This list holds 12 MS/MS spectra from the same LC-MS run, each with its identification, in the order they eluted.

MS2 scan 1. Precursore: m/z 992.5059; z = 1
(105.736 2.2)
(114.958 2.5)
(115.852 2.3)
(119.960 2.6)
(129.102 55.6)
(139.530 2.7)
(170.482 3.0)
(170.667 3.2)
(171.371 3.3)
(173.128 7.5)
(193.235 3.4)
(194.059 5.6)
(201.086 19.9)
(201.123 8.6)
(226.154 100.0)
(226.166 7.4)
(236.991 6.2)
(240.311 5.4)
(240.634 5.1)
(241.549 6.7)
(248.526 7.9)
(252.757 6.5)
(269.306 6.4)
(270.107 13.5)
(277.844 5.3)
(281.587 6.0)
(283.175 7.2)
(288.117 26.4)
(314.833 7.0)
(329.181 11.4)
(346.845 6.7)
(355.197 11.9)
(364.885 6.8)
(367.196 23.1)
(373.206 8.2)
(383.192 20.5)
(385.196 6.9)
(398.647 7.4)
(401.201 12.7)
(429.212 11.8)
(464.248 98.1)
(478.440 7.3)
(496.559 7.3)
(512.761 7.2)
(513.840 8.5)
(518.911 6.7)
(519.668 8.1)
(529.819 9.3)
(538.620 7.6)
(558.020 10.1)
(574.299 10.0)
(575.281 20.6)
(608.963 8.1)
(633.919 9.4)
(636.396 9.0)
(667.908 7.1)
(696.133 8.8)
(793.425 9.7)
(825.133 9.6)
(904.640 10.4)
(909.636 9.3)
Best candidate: AESLQPKGY, probability 0.99
Mass error: +1.2 ppm
Matched intensity: 33%
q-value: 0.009
Protein: Helicase SRCAP (SRCAP, Q6ZRS2)
Species: Homo sapiens
Precursor neutral mass: 991.499 Da
Stretches of unproven order: A1-E2, K7-Y9
Peaks accounted for: {"201.086": "b2+", "283.175": "PKG internal", "288.117": "b3+", "329.181": "SLQ internal", "367.196": "y3+", "373.206": "a4+", "383.192": "b4-H2O+", "401.201": "b4+", "464.248": "y4+", "575.281": "y5-NH3+"}

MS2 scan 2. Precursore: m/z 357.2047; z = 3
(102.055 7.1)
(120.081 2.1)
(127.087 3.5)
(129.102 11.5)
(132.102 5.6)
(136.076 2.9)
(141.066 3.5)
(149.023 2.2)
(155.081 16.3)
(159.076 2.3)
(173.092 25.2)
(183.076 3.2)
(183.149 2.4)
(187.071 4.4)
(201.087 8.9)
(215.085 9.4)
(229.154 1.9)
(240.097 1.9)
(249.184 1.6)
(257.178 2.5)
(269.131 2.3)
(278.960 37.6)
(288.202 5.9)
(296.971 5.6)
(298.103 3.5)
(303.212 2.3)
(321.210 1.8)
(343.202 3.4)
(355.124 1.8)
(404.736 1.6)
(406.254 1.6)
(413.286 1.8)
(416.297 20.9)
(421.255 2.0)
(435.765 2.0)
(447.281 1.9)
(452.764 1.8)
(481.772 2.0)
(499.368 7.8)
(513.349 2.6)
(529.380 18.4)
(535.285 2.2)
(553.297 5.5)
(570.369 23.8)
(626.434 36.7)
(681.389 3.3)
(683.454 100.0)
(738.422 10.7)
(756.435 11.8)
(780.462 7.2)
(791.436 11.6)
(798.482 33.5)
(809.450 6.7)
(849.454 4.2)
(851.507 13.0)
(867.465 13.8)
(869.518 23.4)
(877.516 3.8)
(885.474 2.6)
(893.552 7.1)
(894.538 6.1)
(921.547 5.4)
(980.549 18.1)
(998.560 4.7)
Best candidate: AEADGPLKRL, probability 0.99
Mass error: -0.5 ppm
Matched intensity: 58%
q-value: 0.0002
Protein: Mannose-P-dolichol utilization defect 1 protein (MPDU1, O75352)
Species: Homo sapiens
Precursor neutral mass: 1068.592 Da
Stretches of unproven order: none
Peaks accounted for: {"102.055": "immonium E", "127.087": "GP-CO internal", "132.102": "y1+", "155.081": "GP internal", "159.076": "AD-CO internal", "173.092": "a2+", "183.076": "b2-H2O+", "187.071": "AD internal", "201.087": "b2+", "288.202": "y2+", "416.297": "y3+", "529.380": "y4+", "626.434": "y5+", "683.454": "y6+", "798.482": "y7+", "851.507": "y8-H2O+", "869.518": "y8+", "980.549": "y9-H2O+", "998.560": "y9+"}

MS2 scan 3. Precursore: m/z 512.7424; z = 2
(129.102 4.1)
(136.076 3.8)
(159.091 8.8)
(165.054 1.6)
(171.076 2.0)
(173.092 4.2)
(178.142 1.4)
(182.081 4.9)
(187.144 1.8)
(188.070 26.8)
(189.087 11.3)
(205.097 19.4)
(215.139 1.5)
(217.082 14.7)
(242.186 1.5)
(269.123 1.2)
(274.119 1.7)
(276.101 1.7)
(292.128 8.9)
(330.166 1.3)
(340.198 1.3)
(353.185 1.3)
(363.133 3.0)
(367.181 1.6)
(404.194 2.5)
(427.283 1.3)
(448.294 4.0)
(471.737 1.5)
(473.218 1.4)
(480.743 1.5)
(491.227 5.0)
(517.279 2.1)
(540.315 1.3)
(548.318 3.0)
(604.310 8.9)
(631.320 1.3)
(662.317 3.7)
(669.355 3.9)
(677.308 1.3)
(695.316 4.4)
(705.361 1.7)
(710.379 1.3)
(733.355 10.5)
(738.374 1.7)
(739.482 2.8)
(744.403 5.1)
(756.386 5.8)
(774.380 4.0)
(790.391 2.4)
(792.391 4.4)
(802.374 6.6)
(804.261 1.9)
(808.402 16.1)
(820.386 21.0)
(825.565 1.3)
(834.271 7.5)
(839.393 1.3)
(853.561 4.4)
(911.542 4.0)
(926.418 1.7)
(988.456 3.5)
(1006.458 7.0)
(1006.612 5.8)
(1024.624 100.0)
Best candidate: SELKGM[+15.9949]ASW, probability 0.99
Mass error: +0.7 ppm
Matched intensity: 41%
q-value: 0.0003
Protein: Anaphase-promoting complex subunit 4 (ANAPC4, Q9UJX5)
Species: Homo sapiens
Precursor neutral mass: 1023.470 Da
Stretches of unproven order: S1-E2, K4-M6
Peaks accounted for: {"159.091": "immonium W", "189.087": "a2+", "205.097": "y1+", "217.082": "b2+", "274.119": "y2-H2O+", "276.101": "GM[+15.9949]A internal", "292.128": "y2+", "330.166": "b3+", "363.133": "GM[+15.9949]AS internal", "367.181": "b7++", "404.194": "KGM[+15.9949]A internal", "480.743": "precursor-CH4SO++", "631.320": "y6-CH4SO+", "662.317": "b6+", "669.355": "b7-CH4SO+", "677.308": "y6-H2O+", "695.316": "y6+", "705.361": "a7+", "733.355": "b7+", "744.403": "y7-CH4SO+", "756.386": "b8-CH4SO+", "790.391": "y7-H2O+", "792.391": "a8+", "802.374": "b8-H2O+", "808.402": "y7+", "820.386": "b8+"}

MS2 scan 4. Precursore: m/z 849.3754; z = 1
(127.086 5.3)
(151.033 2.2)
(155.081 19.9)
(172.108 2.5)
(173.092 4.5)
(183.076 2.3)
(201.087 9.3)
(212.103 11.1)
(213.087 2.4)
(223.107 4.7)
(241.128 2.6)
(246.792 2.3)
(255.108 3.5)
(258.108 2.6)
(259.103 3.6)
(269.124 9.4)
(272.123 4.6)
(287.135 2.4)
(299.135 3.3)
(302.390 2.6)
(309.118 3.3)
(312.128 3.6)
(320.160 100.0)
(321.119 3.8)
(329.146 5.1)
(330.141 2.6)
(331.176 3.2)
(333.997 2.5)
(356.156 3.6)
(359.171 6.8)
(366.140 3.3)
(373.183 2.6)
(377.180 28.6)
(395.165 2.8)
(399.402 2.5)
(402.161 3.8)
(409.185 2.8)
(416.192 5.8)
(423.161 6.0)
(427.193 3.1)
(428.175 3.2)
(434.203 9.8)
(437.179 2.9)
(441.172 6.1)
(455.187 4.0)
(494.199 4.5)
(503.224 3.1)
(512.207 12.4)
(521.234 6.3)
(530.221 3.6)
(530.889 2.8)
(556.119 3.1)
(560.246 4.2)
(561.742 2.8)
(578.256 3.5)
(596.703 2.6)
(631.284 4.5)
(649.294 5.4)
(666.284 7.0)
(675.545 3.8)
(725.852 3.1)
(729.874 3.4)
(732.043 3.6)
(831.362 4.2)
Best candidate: AEAGSGGPGF, probability 0.99
Mass error: +2.0 ppm
Matched intensity: 70%
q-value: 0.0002
Protein: DnaJ homolog subfamily B member 2 (DNAJB2, P25686)
Species: Homo sapiens
Precursor neutral mass: 848.368 Da
Stretches of unproven order: A1-E2, G9-F10
Peaks accounted for: {"127.086": "GP-CO internal", "155.081": "GP internal", "173.092": "a2+", "201.087": "b2+", "212.103": "GGP internal", "223.107": "y2+", "258.108": "EAG internal", "259.103": "GSGG internal", "269.124": "GGPG internal", "272.123": "b3+", "299.135": "SGGP internal", "320.160": "y3+", "329.146": "b4+", "359.171": "y4-H2O+", "377.180": "y4+", "434.203": "y5+", "455.187": "b6-H2O+", "503.224": "y6-H2O+", "512.207": "b7-H2O+", "521.234": "y6+", "530.221": "b7+", "560.246": "y7-H2O+", "578.256": "y7+", "631.284": "y8-H2O+", "649.294": "y8+", "666.284": "b9-H2O+", "831.362": "precursor-H2O+"}

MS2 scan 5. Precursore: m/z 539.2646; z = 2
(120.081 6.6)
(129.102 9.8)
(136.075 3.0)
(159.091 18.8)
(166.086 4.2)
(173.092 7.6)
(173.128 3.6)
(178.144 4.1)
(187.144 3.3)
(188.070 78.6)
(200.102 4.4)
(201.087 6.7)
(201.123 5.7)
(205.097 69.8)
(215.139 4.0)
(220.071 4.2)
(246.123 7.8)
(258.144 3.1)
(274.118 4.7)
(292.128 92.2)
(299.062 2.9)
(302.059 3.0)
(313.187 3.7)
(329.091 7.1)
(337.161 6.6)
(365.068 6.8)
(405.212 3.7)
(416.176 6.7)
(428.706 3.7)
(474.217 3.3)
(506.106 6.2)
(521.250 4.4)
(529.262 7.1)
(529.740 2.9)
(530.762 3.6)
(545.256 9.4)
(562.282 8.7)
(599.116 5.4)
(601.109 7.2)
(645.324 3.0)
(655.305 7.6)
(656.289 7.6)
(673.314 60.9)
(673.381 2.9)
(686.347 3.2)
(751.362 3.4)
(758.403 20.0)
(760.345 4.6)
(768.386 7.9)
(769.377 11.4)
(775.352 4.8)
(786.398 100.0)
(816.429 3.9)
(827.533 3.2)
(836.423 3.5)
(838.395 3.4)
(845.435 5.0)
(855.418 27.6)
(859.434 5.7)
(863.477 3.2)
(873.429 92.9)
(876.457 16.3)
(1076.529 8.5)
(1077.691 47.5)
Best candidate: KESEAQISW, probability 0.99
Mass error: +0.7 ppm
Matched intensity: 66%
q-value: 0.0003
Protein: ATP-dependent DNA/RNA helicase DHX36 (DHX36, Q9H2U1)
Species: Homo sapiens
Precursor neutral mass: 1076.515 Da
Stretches of unproven order: K1-E2, S3-E4
Peaks accounted for: {"159.091": "immonium W", "173.092": "EA-CO internal", "173.128": "IS-CO internal", "200.102": "AQ internal", "201.087": "EA internal", "201.123": "IS internal", "205.097": "y1+", "258.144": "b2+", "274.118": "y2-H2O+", "292.128": "y2+", "313.187": "AQI internal", "337.161": "b6++", "405.212": "y3+", "416.176": "SEAQ internal", "428.706": "b8-NH3++", "474.217": "b4+", "545.256": "b5+", "645.324": "a6+", "655.305": "b6-H2O+", "656.289": "b6-NH3+", "673.314": "b6+", "758.403": "a7+", "768.386": "b7-H2O+", "769.377": "b7-NH3+", "786.398": "b7+", "845.435": "a8+", "855.418": "b8-H2O+", "873.429": "b8+"}

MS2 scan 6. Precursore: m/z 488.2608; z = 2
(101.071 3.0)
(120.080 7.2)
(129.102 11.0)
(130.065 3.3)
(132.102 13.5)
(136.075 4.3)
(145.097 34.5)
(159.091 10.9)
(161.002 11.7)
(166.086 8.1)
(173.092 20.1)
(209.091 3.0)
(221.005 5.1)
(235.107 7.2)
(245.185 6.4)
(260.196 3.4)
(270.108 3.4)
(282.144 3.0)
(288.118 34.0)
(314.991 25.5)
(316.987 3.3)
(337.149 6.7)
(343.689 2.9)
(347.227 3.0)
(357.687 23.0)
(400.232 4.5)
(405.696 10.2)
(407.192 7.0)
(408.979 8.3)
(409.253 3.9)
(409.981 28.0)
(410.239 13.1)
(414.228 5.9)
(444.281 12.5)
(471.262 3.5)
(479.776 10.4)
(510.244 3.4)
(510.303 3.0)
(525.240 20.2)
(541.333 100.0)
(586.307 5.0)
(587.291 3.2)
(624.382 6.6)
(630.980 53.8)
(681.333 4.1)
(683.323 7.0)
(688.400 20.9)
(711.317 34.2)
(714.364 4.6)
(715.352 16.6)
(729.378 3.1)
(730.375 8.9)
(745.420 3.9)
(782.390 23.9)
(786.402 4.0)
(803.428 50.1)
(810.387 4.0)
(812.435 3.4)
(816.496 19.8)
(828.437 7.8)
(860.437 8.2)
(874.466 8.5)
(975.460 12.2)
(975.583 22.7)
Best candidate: TADFPPSKL, probability 0.99
Mass error: -0.3 ppm
Matched intensity: 40%
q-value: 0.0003
Protein: Intraflagellar transport protein 57 homolog (IFT57, Q9NWB7)
Species: Homo sapiens
Precursor neutral mass: 974.507 Da
Stretches of unproven order: none
Peaks accounted for: {"120.080": "immonium F", "132.102": "y1+", "145.097": "a2+", "173.092": "b2+", "260.196": "y2+", "270.108": "b3-H2O+", "282.144": "PPS internal", "288.118": "b3+", "347.227": "y3+", "410.239": "PPSK internal", "444.281": "y4+", "541.333": "y5+", "688.400": "y6+", "786.402": "y7-NH3+", "803.428": "y7+", "874.466": "y8+"}

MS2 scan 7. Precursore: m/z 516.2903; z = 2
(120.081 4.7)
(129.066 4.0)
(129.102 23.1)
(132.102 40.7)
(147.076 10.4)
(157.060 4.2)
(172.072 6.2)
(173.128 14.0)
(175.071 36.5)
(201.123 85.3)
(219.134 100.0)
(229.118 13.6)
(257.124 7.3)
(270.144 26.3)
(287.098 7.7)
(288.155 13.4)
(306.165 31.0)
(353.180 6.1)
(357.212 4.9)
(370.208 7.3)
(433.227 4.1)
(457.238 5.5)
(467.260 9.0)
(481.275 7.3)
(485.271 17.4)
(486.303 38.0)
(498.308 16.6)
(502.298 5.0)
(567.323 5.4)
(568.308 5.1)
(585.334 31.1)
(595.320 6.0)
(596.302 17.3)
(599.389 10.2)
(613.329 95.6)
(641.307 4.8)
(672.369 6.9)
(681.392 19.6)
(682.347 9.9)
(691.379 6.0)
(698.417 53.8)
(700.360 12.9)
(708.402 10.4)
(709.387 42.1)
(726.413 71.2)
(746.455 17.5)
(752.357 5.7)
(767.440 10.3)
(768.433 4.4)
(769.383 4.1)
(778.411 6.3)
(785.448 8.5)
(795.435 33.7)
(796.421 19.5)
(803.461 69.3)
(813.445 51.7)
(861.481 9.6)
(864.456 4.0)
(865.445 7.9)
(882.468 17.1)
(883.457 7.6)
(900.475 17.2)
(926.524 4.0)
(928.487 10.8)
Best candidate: DLKQQISSL, probability 0.99
Mass error: +0.2 ppm
Matched intensity: 74%
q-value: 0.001
Protein: Centrosomal protein of 83 kDa (CEP83, Q9Y592)
Species: Homo sapiens
Precursor neutral mass: 1030.566 Da
Stretches of unproven order: D1-L2
Peaks accounted for: {"132.102": "y1+", "147.076": "SS-CO internal", "157.060": "SS-H2O internal", "175.071": "SS internal", "201.123": "a2+", "219.134": "y2+", "229.118": "b2+", "257.124": "QQ internal", "288.155": "y3-H2O+", "306.165": "y3+", "357.212": "b3+", "370.208": "QQI internal", "457.238": "QQIS internal", "467.260": "b4-H2O+", "485.271": "b4+", "585.334": "a5+", "595.320": "b5-H2O+", "596.302": "b5-NH3+", "613.329": "b5+", "698.417": "a6+", "708.402": "b6-H2O+", "709.387": "b6-NH3+", "726.413": "b6+", "785.448": "y7-H2O+", "795.435": "b7-H2O+", "796.421": "b7-NH3+", "803.461": "y7+", "813.445": "b7+", "882.468": "b8-H2O+", "883.457": "b8-NH3+", "900.475": "b8+"}
Apparently also in the isolation window: NGDFLPTRL, 2+, precursor 516.78. Ions: b2+ 172.072, b3+ 287.098, y4+ 486.303, y5+ 599.389, y6+ 746.455, y7+ 861.481

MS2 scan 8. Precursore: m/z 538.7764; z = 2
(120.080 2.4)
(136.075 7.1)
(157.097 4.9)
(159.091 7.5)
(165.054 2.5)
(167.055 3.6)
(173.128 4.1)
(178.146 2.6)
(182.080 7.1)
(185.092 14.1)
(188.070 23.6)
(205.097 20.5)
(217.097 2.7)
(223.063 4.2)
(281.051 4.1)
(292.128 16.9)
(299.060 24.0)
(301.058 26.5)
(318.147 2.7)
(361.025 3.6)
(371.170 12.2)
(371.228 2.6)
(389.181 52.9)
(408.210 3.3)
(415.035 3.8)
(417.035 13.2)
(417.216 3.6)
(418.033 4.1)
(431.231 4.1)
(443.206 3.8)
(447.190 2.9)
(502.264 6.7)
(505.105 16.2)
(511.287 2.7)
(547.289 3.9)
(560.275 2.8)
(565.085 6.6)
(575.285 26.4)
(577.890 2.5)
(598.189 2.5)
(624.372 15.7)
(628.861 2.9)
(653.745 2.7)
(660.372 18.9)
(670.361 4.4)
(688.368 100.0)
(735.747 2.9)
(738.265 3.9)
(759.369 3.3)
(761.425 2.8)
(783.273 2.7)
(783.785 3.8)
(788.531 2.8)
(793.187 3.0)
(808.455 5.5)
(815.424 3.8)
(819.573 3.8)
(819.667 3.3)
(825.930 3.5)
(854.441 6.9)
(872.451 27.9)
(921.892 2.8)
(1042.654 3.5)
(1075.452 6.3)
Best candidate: KEM[+15.9949]GIIPSW, probability 0.99
Mass error: +1.0 ppm
Matched intensity: 60%
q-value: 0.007
Protein: Ethylmalonyl-CoA decarboxylase (ECHDC1, Q9NTX5)
Species: Homo sapiens
Precursor neutral mass: 1075.538 Da
Stretches of unproven order: K1-I5
Peaks accounted for: {"157.097": "PS-CO internal", "159.091": "immonium W", "185.092": "PS internal", "205.097": "y1+", "292.128": "y2+", "318.147": "M[+15.9949]GI internal", "371.170": "y3-H2O+", "389.181": "y3+", "431.231": "M[+15.9949]GII internal", "447.190": "EM[+15.9949]GI internal", "502.264": "y4+", "511.287": "b5-CH4SO+", "547.289": "a5+", "575.285": "b5+", "624.372": "b6-CH4SO+", "660.372": "a6+", "670.361": "b6-H2O+", "688.368": "b6+", "808.455": "b8-CH4SO+", "854.441": "b8-H2O+", "872.451": "b8+"}

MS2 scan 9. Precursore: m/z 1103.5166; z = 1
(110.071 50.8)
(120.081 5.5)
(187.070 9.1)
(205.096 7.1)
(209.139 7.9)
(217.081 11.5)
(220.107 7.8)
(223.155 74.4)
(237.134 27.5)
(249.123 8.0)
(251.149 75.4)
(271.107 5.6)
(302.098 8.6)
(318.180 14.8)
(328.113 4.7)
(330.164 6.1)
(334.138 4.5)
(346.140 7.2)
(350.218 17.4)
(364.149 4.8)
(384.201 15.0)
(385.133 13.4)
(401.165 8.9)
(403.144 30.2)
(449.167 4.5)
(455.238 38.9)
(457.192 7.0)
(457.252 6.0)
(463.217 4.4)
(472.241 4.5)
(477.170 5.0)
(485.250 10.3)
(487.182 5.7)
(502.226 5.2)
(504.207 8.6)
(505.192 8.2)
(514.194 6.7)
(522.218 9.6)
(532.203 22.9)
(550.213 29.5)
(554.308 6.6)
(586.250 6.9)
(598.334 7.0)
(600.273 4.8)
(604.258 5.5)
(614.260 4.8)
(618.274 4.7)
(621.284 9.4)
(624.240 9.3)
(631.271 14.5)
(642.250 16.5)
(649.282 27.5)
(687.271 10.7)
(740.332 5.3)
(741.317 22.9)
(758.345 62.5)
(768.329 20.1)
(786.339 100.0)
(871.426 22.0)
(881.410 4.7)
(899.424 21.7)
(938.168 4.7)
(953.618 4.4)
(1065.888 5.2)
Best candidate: GEDTFVHIW, probability 0.99
Mass error: +0.9 ppm
Matched intensity: 79%
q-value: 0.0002
Protein: WD repeat-containing protein 54 (WDR54, Q9H977)
Species: Homo sapiens
Precursor neutral mass: 1102.509 Da
Stretches of unproven order: G1-E2
Peaks accounted for: {"110.071": "immonium H", "120.081": "immonium F", "187.070": "b2+", "205.096": "y1+", "209.139": "VH-CO internal", "217.081": "DT internal", "223.155": "HI-CO internal", "237.134": "VH internal", "249.123": "TF internal", "251.149": "HI internal", "302.098": "b3+", "318.180": "y2+", "346.140": "DTF-H2O internal", "350.218": "VHI internal", "364.149": "DTF internal", "384.201": "FVH internal", "385.133": "b4-H2O+", "403.144": "b4+", "455.238": "y3+", "463.217": "DTFV internal", "485.250": "TFVH internal", "522.218": "a5+", "532.203": "b5-H2O+", "550.213": "b5+", "554.308": "y4+", "621.284": "a6+", "631.271": "b6-H2O+", "649.282": "b6+", "758.345": "a7+", "768.329": "b7-H2O+", "786.339": "b7+", "871.426": "a8+", "881.410": "b8-H2O+", "899.424": "b8+"}

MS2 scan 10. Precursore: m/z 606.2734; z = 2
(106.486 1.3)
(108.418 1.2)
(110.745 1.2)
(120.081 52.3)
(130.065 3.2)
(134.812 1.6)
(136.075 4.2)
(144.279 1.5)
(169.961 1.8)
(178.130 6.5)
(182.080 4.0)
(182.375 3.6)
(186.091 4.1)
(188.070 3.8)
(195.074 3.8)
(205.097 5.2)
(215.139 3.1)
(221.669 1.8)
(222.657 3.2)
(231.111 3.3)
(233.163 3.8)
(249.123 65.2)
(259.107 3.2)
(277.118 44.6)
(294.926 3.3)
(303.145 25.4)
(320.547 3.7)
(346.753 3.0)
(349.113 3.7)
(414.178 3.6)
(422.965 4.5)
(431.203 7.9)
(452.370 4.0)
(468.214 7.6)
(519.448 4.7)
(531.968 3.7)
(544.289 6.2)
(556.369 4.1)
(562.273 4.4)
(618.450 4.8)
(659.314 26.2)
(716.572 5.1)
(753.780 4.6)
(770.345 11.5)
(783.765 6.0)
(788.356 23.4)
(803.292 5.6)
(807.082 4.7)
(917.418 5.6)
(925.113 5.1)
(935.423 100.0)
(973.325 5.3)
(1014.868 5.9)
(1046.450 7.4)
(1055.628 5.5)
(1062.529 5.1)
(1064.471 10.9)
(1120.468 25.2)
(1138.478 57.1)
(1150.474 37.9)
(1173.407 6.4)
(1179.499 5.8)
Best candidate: FEFEDIQHF, probability 0.99
Mass error: +2.3 ppm
Matched intensity: 58%
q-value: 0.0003
Protein: DENN domain-containing protein 2C (DENND2C, Q68D51)
Species: Homo sapiens
Precursor neutral mass: 1210.532 Da
Stretches of unproven order: none
Peaks accounted for: {"120.081": "immonium F", "249.123": "a2+", "259.107": "b2-H2O+", "277.118": "b2+", "303.145": "y2+", "414.178": "y3-NH3+", "431.203": "y3+", "468.214": "y7++", "544.289": "y4+", "659.314": "y5+", "770.345": "y6-H2O+", "788.356": "y6+", "917.418": "y7-H2O+", "935.423": "y7+", "1046.450": "b8+", "1064.471": "y8+"}

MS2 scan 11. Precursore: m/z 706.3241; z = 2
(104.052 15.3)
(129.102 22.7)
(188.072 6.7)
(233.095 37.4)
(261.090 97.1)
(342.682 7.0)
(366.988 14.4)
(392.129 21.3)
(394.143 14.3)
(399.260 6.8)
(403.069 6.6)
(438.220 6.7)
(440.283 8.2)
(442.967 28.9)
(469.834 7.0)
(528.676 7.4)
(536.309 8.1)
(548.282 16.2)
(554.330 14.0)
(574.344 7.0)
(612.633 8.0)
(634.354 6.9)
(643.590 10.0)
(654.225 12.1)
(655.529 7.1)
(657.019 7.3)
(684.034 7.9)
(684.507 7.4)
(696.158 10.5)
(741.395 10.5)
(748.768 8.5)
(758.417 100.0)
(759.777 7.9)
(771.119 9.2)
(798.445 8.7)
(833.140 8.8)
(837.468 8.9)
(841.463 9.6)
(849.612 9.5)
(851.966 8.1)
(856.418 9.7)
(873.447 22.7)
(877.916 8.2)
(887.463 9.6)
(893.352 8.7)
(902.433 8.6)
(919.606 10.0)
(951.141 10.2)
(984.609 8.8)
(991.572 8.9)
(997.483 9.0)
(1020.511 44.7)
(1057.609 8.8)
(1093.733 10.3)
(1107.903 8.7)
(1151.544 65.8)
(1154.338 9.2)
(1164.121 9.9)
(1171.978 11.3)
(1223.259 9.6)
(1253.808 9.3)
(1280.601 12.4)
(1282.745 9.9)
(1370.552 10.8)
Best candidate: MEMFDPLTNKW, probability 0.99
Mass error: +1.7 ppm
Matched intensity: 52%
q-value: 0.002
Protein: Kelch-like protein 8 (KLHL8, Q9P2G9)
Species: Homo sapiens
Precursor neutral mass: 1410.634 Da
Stretches of unproven order: P6-L7, T8-W11
Peaks accounted for: {"104.052": "immonium M", "233.095": "a2+", "261.090": "b2+", "392.129": "b3+", "394.143": "MFD internal", "548.282": "y4+", "554.330": "PLTNK internal", "654.225": "b5+", "741.395": "y6-NH3+", "758.417": "y6+", "856.418": "y7-NH3+", "873.447": "y7+", "1020.511": "y8+", "1151.544": "y9+", "1280.601": "y10+"}

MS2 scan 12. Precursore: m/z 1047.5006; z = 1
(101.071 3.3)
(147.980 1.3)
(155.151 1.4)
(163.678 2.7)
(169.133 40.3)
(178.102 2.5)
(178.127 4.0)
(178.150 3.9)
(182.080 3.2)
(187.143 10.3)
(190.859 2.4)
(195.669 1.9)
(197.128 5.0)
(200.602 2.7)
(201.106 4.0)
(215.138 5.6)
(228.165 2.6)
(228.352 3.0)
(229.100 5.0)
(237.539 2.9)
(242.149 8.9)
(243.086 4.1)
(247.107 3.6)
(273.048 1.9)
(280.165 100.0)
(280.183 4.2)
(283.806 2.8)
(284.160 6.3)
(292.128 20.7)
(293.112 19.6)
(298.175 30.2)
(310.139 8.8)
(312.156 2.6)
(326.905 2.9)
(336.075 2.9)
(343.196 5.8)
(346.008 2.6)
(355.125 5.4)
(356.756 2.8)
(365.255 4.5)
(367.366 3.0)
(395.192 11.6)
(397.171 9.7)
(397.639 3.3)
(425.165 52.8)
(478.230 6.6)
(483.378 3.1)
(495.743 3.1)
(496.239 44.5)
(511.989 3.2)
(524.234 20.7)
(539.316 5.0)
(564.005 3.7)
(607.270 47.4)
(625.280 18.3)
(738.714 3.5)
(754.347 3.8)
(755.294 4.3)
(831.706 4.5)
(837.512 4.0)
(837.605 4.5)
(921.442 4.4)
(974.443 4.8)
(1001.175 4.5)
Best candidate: [-17.0265]-QTDPVTLQY, probability 0.99
Mass error: +1.2 ppm
Matched intensity: 60%
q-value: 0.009
Protein: 3'-5' exoribonuclease HELZ2 (HELZ2, Q9BYK8)
Species: Homo sapiens
Precursor neutral mass: 1046.493 Da
Stretches of unproven order: Q1-P4
Peaks accounted for: {"101.071": "immonium Q", "182.080": "y1+", "280.165": "PVT-H2O internal", "292.128": "y2-H2O+", "298.175": "PVT internal", "310.139": "y2+", "312.156": "DPV internal", "343.196": "TLQ internal", "397.171": "a4+", "425.165": "b4+", "496.239": "a5+", "524.234": "b5+", "539.316": "PVTLQ internal", "607.270": "b6-H2O+", "625.280": "b6+"}

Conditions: Organism of origin: Homo sapiens. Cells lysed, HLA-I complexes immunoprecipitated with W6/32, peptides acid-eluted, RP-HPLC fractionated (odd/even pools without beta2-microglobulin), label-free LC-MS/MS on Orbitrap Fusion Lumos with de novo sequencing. Sample details: strain: C8166; material: T cell line cells; treatment: HIV-1 IIIB infection; extract: HLA class I-bound peptides (W6/32 immunoprecipitation). The peptides were analyzed without enzymatic digestion. Run on Orbitrap Fusion Lumos.